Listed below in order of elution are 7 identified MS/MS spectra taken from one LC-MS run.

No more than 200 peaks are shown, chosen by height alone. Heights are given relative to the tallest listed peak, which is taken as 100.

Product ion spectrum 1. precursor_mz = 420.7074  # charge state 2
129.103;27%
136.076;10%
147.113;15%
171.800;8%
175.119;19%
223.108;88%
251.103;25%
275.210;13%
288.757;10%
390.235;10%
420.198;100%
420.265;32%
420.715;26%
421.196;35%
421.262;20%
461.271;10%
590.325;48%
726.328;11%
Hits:
#1 SYEADKK | 90%
Modifications: none; Mass error: -2.7 ppm; From protein: cytochrome-c oxidase (Celly_2050, F0RE97); Protein positions: 683-689
Fragment ions: 147.113: y1, 275.210: y2, 390.235: y3, 461.271: y4, 251.103: b2, 129.103: y1-H2O, 223.108: a2, 136.076: immonium Y

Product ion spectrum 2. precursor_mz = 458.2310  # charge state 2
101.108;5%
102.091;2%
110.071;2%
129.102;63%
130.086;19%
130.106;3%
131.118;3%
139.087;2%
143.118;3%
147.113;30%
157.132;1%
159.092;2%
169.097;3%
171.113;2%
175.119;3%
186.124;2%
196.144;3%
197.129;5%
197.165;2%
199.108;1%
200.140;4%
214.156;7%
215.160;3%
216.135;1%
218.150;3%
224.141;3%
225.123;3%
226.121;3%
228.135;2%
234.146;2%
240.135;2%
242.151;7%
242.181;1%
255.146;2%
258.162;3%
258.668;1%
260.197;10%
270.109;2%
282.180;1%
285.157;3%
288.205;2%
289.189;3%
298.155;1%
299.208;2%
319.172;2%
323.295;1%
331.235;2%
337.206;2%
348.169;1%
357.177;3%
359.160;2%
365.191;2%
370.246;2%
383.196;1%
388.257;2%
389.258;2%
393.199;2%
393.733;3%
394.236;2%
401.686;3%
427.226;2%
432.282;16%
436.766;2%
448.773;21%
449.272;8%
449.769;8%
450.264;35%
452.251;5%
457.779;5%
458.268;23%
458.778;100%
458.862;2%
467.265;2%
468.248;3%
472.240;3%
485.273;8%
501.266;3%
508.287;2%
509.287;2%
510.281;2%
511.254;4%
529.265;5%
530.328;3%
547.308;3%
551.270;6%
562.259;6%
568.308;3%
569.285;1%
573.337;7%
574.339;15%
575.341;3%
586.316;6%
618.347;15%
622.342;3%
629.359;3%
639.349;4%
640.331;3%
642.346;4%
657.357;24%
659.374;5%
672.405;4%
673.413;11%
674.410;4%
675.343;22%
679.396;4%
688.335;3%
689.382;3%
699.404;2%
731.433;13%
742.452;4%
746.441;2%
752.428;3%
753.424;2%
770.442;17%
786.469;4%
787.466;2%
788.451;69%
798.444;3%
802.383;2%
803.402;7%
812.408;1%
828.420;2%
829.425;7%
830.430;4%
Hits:
#1 INHWMSK | 90%
Modifications: none; Mass error: +4.6 ppm; From protein: Fumarate reductase/succinate dehydrogenase flavoprotein domain protein (Celly_1790, F0RBX9); Protein positions: 522-528
Fragment ions: 147.113: y1, 234.146: y2, 688.335: y5, 802.383: y6, 401.686: y6^2, 228.135: b2, 365.191: b3, 551.270: b4, 129.102: y1-H2O, 130.086: y1-NH3, 216.135: y2-H2O, 348.169: b3-NH3, 200.140: a2, 101.108: immonium K, 110.071: immonium H, 159.092: immonium W, 130.106: y1-H2O 13C
Probable co-eluting peptide: KGLADTALK [z=2] - 186.124: b2, 260.197: y2, 299.208: b3, 331.235: y3, 370.246: b4, 432.282: y4, 485.273: b5, 547.308: y5, 586.316: b6, 618.347: y6, 657.357: b7, 731.433: y7, 770.442: b8, 788.451: y8

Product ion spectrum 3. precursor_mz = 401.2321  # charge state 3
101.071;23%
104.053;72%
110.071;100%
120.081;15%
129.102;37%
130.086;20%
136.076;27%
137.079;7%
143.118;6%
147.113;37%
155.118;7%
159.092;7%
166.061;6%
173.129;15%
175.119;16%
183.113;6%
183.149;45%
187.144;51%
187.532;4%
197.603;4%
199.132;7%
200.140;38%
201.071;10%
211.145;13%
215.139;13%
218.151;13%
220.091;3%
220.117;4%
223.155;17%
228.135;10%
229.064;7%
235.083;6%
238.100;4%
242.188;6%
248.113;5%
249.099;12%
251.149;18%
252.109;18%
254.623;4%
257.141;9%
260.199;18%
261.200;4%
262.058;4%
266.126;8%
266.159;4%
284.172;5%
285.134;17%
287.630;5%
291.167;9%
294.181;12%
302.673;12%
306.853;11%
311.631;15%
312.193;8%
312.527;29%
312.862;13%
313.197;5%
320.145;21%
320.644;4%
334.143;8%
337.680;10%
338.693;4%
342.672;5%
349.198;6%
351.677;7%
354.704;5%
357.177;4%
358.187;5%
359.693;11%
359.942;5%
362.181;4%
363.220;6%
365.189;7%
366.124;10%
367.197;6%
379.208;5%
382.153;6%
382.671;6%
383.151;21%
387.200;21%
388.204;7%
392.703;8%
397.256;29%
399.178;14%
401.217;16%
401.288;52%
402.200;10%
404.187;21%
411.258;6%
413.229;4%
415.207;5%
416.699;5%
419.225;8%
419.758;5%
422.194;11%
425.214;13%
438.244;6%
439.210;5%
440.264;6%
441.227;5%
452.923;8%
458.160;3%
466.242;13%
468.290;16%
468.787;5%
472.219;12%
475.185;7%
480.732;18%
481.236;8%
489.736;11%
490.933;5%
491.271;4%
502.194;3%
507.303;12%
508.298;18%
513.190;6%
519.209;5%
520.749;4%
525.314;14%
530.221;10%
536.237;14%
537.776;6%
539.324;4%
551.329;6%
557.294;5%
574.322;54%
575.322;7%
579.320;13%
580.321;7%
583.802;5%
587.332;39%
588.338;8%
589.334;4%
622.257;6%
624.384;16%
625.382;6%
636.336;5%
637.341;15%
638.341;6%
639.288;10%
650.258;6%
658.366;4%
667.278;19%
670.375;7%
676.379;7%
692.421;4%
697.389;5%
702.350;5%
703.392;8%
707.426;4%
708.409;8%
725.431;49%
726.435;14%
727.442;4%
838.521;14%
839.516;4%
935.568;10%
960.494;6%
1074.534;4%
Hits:
#1 IKLEEGIQSGK | 90%
Modifications: none; Mass error: +2.5 ppm; From protein: Chaperone protein DnaJ (dnaJ, F0RHQ9); Protein positions: 294-304
Fragment ions: 147.113: y1, 291.167: y3, 419.225: y4, 589.334: y6, 359.693: y7^2, 960.494: y9, 242.188: b2, 670.375: b6, 129.102: y1-H2O, 130.086: y1-NH3, 401.217: y4-H2O, 415.207: y8-H2O^2, 101.071: immonium Q
Probable co-eluting peptide: MNHFHPLTVQHIK [z=4] - 260.199: y2, 383.151: b3, 397.256: y3, 525.314: y4, 530.221: b4, 624.384: y5, 667.278: b5, 725.431: y6, 838.521: y7, 935.568: y8

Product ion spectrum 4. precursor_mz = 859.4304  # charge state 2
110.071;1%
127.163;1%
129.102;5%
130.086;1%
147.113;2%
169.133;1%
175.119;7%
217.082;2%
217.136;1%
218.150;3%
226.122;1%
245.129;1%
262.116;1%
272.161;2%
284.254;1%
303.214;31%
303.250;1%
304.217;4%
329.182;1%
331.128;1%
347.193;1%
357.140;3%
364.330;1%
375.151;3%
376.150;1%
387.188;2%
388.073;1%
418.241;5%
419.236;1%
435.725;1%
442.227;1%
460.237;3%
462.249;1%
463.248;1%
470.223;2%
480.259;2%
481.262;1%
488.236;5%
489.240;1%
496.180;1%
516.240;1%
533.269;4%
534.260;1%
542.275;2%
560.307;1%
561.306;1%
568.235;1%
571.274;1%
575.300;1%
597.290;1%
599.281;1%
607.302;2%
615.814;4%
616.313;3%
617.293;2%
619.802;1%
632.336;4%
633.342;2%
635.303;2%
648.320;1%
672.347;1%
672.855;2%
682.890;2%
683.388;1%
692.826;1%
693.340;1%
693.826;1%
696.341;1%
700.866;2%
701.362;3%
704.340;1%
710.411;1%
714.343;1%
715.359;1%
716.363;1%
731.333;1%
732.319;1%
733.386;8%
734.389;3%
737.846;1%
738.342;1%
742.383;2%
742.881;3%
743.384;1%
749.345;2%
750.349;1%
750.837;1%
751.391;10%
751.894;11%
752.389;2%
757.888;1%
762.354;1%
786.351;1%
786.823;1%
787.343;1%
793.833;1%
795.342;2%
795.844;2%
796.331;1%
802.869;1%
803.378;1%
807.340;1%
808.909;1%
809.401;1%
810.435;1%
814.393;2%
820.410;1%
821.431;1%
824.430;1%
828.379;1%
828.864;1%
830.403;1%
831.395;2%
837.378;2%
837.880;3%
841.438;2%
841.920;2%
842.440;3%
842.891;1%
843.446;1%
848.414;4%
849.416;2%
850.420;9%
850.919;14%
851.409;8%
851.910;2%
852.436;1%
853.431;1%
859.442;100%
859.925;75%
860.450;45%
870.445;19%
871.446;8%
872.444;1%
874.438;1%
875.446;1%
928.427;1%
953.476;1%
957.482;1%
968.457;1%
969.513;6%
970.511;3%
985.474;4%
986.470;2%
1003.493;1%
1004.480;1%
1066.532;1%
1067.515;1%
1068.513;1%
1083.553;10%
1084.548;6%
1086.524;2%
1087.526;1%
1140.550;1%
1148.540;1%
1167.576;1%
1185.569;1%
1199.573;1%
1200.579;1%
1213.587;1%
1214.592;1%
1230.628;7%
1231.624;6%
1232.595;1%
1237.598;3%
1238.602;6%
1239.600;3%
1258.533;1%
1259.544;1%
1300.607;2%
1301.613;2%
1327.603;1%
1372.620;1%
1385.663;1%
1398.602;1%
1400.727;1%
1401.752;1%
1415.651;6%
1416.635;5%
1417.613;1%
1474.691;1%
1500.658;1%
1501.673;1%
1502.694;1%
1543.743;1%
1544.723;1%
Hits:
#1 TDTGLFNVHTVDDKR | 99%
Modifications: none; Mass error: +1.8 ppm; From protein: Zinc-dependent metalloprotease (Celly_0681, F0RBB3); Protein positions: 64-78
Fragment ions: 175.119: y1, 303.214: y2, 418.241: y3, 533.269: y4, 632.336: y5, 733.386: y6, 870.445: y7, 435.725: y7^2, 969.513: y8, 1083.553: y9, 542.275: y9^2, 1230.628: y10, 615.814: y10^2, 1400.727: y12, 700.866: y12^2, 751.391: y13^2, 808.909: y14^2, 217.082: b2, 375.151: b4, 488.236: b5, 635.303: b6, 749.345: b7, 848.414: b8, 985.474: b9, 1086.524: b10, 1300.607: b12, 1415.651: b13, 1543.743: b14, 516.240: y4-NH3, 852.436: y7-H2O, 1066.532: y9-NH3, 1213.587: y10-NH3, 607.302: y10-NH3^2, 742.383: y13-H2O^2, 742.881: y13-NH3^2, 357.140: b4-H2O, 470.223: b5-H2O, 617.293: b6-H2O, 731.333: b7-H2O, 732.319: b7-NH3, 830.403: b8-H2O, 831.395: b8-NH3, 968.457: b9-NH3, 1167.576: b11-H2O, 1398.602: b13-NH3, 460.237: a5, 957.482: a9, 850.420: prec-H2O^2, 850.919: prec-NH3^2, 262.116: int(FN), 272.161: int(TGL), 387.188: int(DTGL), 110.071: immonium H, 304.217: y2 13C, 489.240: b5 13C, 616.313: y10^2 13C, 633.342: y5 13C, 701.362: y12^2 13C, 734.389: y6 13C, 743.384: y13-NH3^2 13C, 750.349: b7 13C, 751.894: y13^2 13C, 752.389: y13^2 13C2, 849.416: b8 13C, 871.446: y7 13C, 872.444: y7 13C2, 970.511: y8 13C, 986.470: b9 13C, 1084.548: y9 13C, 1087.526: b10 13C, 1214.592: y10-NH3 13C, 1231.624: y10 13C, 1301.613: b12 13C

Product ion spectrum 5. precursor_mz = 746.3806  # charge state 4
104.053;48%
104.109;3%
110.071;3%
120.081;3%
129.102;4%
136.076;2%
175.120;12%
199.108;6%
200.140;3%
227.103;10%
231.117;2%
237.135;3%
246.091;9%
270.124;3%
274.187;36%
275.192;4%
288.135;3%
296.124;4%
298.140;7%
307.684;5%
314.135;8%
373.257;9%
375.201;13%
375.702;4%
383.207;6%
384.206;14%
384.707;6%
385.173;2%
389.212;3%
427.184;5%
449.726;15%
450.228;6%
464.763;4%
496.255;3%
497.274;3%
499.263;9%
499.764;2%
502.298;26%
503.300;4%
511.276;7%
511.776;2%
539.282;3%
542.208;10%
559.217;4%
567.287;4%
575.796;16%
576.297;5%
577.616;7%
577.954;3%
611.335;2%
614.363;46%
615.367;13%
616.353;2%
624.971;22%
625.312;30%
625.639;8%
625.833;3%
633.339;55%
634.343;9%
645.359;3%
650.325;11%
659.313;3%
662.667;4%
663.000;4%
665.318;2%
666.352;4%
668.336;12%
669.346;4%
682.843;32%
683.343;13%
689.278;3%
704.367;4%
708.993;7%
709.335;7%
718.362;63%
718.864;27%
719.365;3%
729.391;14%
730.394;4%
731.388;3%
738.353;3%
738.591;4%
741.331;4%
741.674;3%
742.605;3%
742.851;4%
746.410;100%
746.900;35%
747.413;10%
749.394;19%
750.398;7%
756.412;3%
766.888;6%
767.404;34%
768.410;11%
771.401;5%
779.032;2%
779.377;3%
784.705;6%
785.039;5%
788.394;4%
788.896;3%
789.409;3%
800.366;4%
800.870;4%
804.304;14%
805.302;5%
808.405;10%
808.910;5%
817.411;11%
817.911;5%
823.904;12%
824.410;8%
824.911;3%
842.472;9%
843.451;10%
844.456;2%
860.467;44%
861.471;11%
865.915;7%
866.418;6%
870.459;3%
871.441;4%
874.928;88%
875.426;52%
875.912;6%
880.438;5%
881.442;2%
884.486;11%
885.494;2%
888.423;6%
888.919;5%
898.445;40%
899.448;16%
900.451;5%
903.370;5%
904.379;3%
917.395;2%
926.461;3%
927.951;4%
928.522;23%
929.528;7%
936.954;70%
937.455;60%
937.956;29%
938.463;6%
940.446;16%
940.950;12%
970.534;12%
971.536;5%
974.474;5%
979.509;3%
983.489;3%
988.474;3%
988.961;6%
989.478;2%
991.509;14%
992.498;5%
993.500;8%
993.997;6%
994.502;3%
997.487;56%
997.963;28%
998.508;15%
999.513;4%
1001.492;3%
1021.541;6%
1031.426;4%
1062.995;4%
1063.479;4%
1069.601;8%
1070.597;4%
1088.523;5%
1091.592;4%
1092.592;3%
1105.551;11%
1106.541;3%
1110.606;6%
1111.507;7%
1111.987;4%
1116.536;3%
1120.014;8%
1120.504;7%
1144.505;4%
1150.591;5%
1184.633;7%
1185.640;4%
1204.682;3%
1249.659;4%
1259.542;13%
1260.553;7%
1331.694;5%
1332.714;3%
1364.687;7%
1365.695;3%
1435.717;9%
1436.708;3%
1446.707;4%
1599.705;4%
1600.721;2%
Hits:
#1 VHTSAATVMVLPEAEDFDVQIDPKDVR | 99%
Modifications: none; Mass error: +4.3 ppm; From protein: Peptide chain release factor 1 (prfA, F0RI97); Protein positions: 195-221
Fragment ions: 175.120: y1, 274.187: y2, 389.212: y3, 614.363: y5, 307.684: y5^2, 729.391: y6, 842.472: y7, 970.534: y8, 1069.601: y9, 1184.633: y10, 1331.694: y11, 666.352: y11^2, 1446.707: y12, 788.394: y13^2, 823.904: y14^2, 888.423: y15^2, 936.954: y16^2, 624.971: y16^3, 993.500: y17^2, 662.667: y17^3, 237.135: b2, 496.255: b5, 567.287: b6, 668.336: b7, 767.404: b8, 384.206: b8^2, 898.445: b9, 449.726: b9^2, 499.263: b10^2, 1110.606: b11, 704.367: b14^2, 779.377: y13-H2O^2, 927.951: y16-H2O^2, 1364.687: y25-H2O^2, 650.325: b7-H2O, 749.394: b8-H2O, 375.201: b8-H2O^2, 880.438: b9-H2O, 979.509: b10-H2O, 199.108: int(PE-CO), 227.103: int(PE), 231.117: int(VM), 298.140: int(PEA), 427.184: int(PEAE), 542.208: int(PEAED), 689.278: int(PEAEDF), 104.053: immonium M, 110.071: immonium H, 120.081: immonium F, 275.192: y2 13C, 375.702: b8-H2O^2 13C, 384.707: b8^2 13C, 450.228: b9^2 13C, 499.764: b10^2 13C, 615.367: y5 13C, 663.000: y17^3 13C, 669.346: b7 13C, 730.394: y6 13C, 750.398: b8-H2O 13C, 768.410: b8 13C, 788.896: y13^2 13C, 824.410: y14^2 13C, 824.911: y14^2 13C2, 881.442: b9-H2O 13C, 888.919: y15^2 13C, 899.448: b9 13C, 900.451: b9 13C2, 937.455: y16^2 13C, 937.956: y16^2 13C2, 938.463: y16^2 13C3, 971.536: y8 13C, 993.997: y17^2 13C, 994.502: y17^2 13C2, 1070.597: y9 13C, 1185.640: y10 13C
Probable co-eluting peptide: ITDREGVLHEVDAPTDMNMNLMEVVR [z=4] - 373.257: y3, 502.298: y4, 633.339: y5, 771.401: b7, 860.467: y7, 884.486: b8, 991.509: y8, 1021.541: b9, 1105.551: y9, 1150.591: b10, 1249.659: b11, 1435.717: b13

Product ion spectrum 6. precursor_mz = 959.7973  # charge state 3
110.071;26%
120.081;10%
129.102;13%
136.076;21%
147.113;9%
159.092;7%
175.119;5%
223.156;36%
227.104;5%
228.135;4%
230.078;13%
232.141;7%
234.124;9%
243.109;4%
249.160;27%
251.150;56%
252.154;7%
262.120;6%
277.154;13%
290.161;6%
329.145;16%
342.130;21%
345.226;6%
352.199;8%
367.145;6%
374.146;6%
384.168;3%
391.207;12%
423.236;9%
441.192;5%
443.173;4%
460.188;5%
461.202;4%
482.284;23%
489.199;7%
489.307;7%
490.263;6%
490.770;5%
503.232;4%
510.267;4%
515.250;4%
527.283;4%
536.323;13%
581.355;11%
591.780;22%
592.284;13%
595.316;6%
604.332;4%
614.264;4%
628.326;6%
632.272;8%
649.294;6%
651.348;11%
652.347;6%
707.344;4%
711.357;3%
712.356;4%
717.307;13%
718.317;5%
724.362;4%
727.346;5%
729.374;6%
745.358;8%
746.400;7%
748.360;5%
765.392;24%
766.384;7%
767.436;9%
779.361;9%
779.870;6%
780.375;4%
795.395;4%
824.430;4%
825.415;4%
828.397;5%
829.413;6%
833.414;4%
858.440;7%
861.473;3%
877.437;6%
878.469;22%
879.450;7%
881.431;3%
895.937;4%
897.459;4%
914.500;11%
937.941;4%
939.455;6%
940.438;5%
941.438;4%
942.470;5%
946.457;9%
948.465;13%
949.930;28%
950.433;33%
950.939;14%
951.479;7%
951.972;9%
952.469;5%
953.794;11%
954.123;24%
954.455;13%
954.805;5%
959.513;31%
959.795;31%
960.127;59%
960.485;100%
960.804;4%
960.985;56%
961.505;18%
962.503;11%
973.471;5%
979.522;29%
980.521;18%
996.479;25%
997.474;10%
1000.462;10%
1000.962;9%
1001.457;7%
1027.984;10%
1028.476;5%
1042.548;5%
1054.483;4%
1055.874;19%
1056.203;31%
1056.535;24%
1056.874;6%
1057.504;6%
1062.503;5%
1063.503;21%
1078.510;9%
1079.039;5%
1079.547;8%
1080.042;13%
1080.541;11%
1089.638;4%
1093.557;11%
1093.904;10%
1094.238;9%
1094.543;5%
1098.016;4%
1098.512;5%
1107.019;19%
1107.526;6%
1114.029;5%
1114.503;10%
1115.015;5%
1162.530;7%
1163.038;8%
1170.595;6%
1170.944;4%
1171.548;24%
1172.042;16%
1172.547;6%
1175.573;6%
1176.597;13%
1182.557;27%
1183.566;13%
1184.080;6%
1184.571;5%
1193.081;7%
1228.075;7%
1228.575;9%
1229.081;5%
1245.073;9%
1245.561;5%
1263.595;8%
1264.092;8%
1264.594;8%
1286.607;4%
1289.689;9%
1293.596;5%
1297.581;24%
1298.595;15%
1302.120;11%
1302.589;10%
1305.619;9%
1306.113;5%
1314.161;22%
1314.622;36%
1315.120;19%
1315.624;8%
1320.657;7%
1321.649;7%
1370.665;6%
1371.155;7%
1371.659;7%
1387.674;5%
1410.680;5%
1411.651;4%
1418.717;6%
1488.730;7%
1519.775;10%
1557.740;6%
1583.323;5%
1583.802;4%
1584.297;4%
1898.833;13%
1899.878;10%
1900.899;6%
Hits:
#1 HLTAIDNLTPEDFIDWGNTERYEK | 99%
Modifications: none; Mass error: +2.9 ppm; From protein: Ferredoxin--nitrite reductase (Celly_1972, F0RD93); Protein positions: 541-564
Fragment ions: 147.113: y1, 595.316: y4, 724.362: y5, 825.415: y6, 939.455: y7, 996.479: y8, 1182.557: y9, 591.780: y9^2, 1297.581: y10, 649.294: y10^2, 1410.680: y11, 1557.740: y12, 779.361: y12^2, 1898.833: y15, 949.930: y15^2, 1000.462: y16^2, 1114.029: y18^2, 1171.548: y19^2, 1228.075: y20^2, 1263.595: y21^2, 1370.665: y23^2, 251.150: b2, 352.199: b3, 423.236: b4, 536.323: b5, 651.348: b6, 765.392: b7, 878.469: b8, 979.522: b9, 490.263: b9^2, 1320.657: b12, 129.102: y1-H2O, 707.344: y5-NH3, 1162.530: y19-H2O^2, 1305.619: y22-NH3^2, 748.360: b7-NH3, 961.505: b9-H2O, 223.156: a2, 953.794: prec-H2O^3, 954.123: prec-NH3^3, 959.795: prec^3, 227.104: int(PE), 228.135: int(NL), 230.078: int(DN), 342.130: int(PED), 489.199: int(PEDF), 717.307: int(PEDFID), 110.071: immonium H, 120.081: immonium F, 136.076: immonium Y, 159.092: immonium W, 252.154: b2 13C, 592.284: y9^2 13C, 652.347: b6 13C, 718.317: int(PEDFID) 13C, 950.433: y15^2 13C, 950.939: y15^2 13C2, 954.455: prec-NH3^3 13C, 960.127: prec^3 13C, 962.503: b9-H2O 13C, 980.521: b9 13C, 997.474: y8 13C, 1000.962: y16^2 13C, 1001.457: y16^2 13C2, 1163.038: y19-H2O^2 13C, 1172.042: y19^2 13C, 1172.547: y19^2 13C2, 1183.566: y9 13C, 1184.571: y9 13C2, 1228.575: y20^2 13C, 1229.081: y20^2 13C2, 1264.092: y21^2 13C, 1264.594: y21^2 13C2, 1298.595: y10 13C, 1306.113: y22-NH3^2 13C, 1321.649: b12 13C, 1371.155: y23^2 13C, 1371.659: y23^2 13C2

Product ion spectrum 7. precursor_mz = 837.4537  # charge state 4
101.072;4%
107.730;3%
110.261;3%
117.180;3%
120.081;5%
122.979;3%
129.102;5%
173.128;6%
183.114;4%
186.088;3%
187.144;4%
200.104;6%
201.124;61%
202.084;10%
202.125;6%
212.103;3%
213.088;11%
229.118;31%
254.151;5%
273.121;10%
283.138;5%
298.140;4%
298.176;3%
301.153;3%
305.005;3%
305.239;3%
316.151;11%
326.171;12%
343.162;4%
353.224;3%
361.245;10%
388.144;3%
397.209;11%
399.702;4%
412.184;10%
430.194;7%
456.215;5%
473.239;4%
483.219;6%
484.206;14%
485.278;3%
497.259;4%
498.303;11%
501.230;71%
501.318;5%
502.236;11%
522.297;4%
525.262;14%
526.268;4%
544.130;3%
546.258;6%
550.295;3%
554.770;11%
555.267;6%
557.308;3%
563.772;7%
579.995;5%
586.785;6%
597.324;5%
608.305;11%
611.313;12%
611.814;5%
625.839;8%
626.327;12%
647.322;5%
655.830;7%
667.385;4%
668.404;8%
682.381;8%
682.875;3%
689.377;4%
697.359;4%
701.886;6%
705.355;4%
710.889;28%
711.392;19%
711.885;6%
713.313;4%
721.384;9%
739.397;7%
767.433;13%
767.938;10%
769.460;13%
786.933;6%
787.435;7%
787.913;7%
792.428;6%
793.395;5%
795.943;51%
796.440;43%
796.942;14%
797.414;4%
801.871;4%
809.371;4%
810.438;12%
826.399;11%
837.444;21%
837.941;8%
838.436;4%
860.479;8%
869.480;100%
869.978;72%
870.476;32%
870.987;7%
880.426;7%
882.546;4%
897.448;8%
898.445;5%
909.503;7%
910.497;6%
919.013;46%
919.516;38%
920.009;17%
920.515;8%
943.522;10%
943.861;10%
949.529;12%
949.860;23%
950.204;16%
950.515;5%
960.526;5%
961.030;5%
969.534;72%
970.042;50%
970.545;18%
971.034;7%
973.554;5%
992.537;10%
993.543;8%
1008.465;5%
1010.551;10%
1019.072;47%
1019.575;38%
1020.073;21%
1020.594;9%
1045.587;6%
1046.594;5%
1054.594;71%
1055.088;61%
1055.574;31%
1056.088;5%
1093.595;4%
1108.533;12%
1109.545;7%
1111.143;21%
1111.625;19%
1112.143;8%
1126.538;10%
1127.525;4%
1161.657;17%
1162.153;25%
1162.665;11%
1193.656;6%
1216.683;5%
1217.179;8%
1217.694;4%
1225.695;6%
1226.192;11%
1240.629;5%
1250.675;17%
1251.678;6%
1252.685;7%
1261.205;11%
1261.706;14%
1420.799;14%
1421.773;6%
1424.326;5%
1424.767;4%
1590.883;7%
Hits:
#1 DLSNAPDIAQTIAVTVFGLGLGC[+71.0371]HLTGLHTLK | 90%
From protein: 3-phosphoshikimate 1-carboxyvinyltransferase (aroA, F0RDQ4); Protein positions: 286-317
Fragment ions: 361.245: y3, 498.303: y4, 668.404: y6, 769.460: y7, 882.546: y8, 1193.656: y10, 597.324: y10^2, 1250.675: y11, 625.839: y11^2, 682.381: y12^2, 1420.799: y13, 710.889: y13^2, 767.433: y14^2, 1590.883: y15, 795.943: y15^2, 869.480: y16^2, 579.995: y16^3, 919.013: y17^2, 969.534: y18^2, 1019.072: y19^2, 1054.594: y20^2, 1111.143: y21^2, 1161.657: y22^2, 1225.695: y23^2, 1261.205: y24^2, 949.529: y27^3, 229.118: b2, 316.151: b3, 430.194: b4, 501.230: b5, 713.313: b7, 826.399: b8, 897.448: b9, 1126.538: b11, 129.102: y1-H2O, 701.886: y13-H2O^2, 786.933: y15-H2O^2, 860.479: y16-H2O^2, 960.526: y18-H2O^2, 1010.551: y19-NH3^2, 1045.587: y20-H2O^2, 1216.683: y23-H2O^2, 1252.685: y24-NH3^2, 298.140: b3-H2O, 412.184: b4-H2O, 483.219: b5-H2O, 484.206: b5-NH3, 809.371: b8-NH3, 1008.465: b10-NH3, 1108.533: b11-H2O, 201.124: a2, 473.239: a5, 186.088: int(NA), 200.104: int(AQ), 202.084: int(SN), 213.088: int(PD), 273.121: int(SNA), 301.153: int(AQT), 326.171: int(PDI), 397.209: int(APDI), 101.072: immonium Q, 120.081: immonium F, 202.125: a2 13C, 502.236: b5 13C, 711.392: y13^2 13C, 767.938: y14^2 13C, 787.435: y15-H2O^2 13C, 796.440: y15^2 13C, 796.942: y15^2 13C2, 869.978: y16^2 13C, 870.476: y16^2 13C2, 898.445: b9 13C, 919.516: y17^2 13C, 949.860: y27^3 13C, 961.030: y18-H2O^2 13C, 970.042: y18^2 13C, 970.545: y18^2 13C2, 1019.575: y19^2 13C, 1020.073: y19^2 13C2, 1055.088: y20^2 13C, 1109.545: b11-H2O 13C, 1162.153: y22^2 13C, 1162.665: y22^2 13C2, 1217.179: y23-H2O^2 13C, 1226.192: y23^2 13C, 1251.678: y11 13C, 1261.706: y24^2 13C

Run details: The study covers Cellulophaga lytica and Pseudosulfitobacter pseudonitzschiae. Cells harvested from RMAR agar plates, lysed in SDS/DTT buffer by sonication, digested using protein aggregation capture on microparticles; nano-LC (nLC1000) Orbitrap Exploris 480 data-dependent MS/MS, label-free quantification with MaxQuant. Recorded for this sample: material: cells from agar colonies; medium: RMAR agar (1.2% agar). The protease used was trypsin. Spectra were recorded on Orbitrap Exploris 480 using HCD fragmentation.